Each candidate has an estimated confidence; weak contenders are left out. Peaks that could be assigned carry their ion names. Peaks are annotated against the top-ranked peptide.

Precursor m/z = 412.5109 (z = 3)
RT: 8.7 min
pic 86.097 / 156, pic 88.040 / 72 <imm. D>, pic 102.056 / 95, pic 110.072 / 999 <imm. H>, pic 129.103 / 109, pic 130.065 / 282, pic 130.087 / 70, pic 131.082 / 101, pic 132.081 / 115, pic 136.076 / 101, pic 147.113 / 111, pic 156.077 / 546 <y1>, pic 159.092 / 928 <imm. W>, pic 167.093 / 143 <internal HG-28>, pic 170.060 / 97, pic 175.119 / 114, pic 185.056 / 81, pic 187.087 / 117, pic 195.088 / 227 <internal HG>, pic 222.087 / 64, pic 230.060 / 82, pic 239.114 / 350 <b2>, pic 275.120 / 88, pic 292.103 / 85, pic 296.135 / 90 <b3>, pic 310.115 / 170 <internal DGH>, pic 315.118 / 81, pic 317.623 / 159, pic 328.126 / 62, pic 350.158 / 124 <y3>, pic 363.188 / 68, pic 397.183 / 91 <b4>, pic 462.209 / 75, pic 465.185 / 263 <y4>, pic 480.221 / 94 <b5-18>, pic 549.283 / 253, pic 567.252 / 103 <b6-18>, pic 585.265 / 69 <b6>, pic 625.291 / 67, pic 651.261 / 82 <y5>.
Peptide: THGTTSWDGHH, near certain
Modifications: none; Chemical formula: C52H70N18O18; Calculated mass: 1234.5115 Da; Precursor mass error: -0.5 ppm; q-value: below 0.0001; Observed mass: 1234.511 Da; Order not fixed by the main ion series: T1-H2, T5-S6, G9-H10

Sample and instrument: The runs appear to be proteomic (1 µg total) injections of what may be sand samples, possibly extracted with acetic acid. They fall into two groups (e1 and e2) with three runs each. Digestion was done with trypsin. Ions fragmented via HCD.